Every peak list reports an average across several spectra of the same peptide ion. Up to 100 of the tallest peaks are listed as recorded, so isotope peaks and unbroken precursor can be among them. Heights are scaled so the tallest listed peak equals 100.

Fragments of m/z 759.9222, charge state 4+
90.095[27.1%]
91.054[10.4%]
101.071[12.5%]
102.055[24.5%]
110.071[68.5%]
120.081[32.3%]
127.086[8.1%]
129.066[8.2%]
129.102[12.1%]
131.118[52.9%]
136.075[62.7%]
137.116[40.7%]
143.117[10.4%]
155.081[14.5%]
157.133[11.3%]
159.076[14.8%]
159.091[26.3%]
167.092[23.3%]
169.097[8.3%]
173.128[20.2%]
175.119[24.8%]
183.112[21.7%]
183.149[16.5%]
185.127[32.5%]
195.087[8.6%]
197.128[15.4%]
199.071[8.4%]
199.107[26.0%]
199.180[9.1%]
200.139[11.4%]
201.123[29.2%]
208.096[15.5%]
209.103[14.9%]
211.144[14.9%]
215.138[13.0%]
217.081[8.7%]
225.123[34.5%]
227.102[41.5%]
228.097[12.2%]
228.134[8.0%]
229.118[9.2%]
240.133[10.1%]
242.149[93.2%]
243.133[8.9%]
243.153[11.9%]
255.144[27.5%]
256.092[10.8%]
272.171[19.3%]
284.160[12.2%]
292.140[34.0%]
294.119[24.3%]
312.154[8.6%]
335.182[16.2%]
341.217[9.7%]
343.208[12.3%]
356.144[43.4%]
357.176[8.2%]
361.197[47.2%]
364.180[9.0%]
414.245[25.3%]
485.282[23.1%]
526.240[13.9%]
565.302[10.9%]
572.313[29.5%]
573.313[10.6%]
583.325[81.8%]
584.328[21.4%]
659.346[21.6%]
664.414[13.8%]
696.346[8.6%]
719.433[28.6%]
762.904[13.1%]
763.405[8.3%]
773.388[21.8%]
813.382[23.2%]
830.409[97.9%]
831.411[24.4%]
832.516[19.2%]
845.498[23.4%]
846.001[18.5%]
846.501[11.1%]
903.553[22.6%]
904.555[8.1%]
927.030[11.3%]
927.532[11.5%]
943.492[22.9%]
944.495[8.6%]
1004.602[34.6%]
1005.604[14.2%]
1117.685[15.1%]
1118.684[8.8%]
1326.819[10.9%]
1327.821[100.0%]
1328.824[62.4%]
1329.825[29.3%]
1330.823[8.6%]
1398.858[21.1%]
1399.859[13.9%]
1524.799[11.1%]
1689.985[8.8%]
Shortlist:
- IQVTGSEGELGIYPGHAPLLTAIK[Label:13C(6)15N(2)]PGMIR[Label:13C(6)15N(4)] (0.90)
PTMs: a heavy SILAC label on K24 and a heavy SILAC label on R29
Chemical formula: C124[13C]12H224N30[15N]6O39S
Theoretical neutral mass: 3035.6597 Da
Explained intensity: 44%
Bond coverage: 13 of 28
Source protein: ATP synthase epsilon chain (atpC, P0A6E6)
Species: Escherichia coli
Order not shown by the fragments: I1-Q2, T4-I12, P14-H16, P18-L19, P25-I28
Identified fragments:
1327.821: y12
242.149: b2
583.325: y5
110.071: Imm-H
136.075: Imm-Y
1328.824: y12 iso1
1004.602: y9
225.123: b2-NH3
292.140: internal-PGH
185.127: y1
1329.825: y12 iso2
719.433: y6
102.055: Imm-E
845.498: y16++
903.553: y8
584.328: y5 iso1
1398.858: y13
832.516: y7
846.001: y16++ iso1
1117.685: y10
1005.604: y9 iso1
1399.859: y13 iso1
664.414: y12++
101.071: Imm-Q
243.153: b2 iso1
927.532: y17++ iso1
927.030: y17++
846.501: y16++ iso2
573.313: internal-PGHAPL
341.217: b3
1689.985: y16
1118.684: y10 iso1
1330.823: y12 iso3
357.176: internal-GELG
904.555: y8 iso1

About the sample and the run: Organism(s): Escherichia coli. The fragmentation method was HCD.